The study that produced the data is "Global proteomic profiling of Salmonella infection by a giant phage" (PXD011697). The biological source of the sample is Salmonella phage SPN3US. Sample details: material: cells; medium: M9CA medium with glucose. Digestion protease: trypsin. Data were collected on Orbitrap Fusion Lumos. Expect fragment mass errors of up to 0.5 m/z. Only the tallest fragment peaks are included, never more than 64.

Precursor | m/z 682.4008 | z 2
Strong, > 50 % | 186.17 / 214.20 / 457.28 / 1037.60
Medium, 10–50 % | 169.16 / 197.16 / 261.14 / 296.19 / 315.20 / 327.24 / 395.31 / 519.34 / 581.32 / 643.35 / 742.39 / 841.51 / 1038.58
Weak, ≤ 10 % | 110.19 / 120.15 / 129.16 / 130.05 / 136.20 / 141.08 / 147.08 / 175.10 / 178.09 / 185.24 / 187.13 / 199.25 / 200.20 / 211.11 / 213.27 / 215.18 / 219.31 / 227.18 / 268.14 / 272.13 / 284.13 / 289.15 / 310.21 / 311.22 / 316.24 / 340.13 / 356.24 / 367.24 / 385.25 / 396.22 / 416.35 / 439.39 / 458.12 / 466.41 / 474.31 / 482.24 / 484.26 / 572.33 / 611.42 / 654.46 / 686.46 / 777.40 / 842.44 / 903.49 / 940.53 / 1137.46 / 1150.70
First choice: NVIPVVVADPVNK
Confidence: 99%
PTMs: none
Calculated mass: 1362.7871 Da
Error: -0.0 ppm
Bond coverage: 10 of 12
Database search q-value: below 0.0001
Order not shown by the fragments: N1-V2, P10-V11
Ions assigned: 129.16 y(1)-H2O | 147.08 y(1) | 186.17 a(2) | 197.16 b(2)-NH3 | 214.20 b(2) | 261.14 y(2) | 310.21 b(3)-NH3 | 327.24 b(3) | 457.28 y(4) | 458.12 y(4) 13C | 519.34 y(10)++ | 572.33 y(5) | 643.35 y(6) | 742.39 y(7) | 841.51 y(8) | 842.44 y(8) 13C | 940.53 y(9) | 1037.60 y(10) | 1038.58 y(10) 13C | 1150.70 y(11)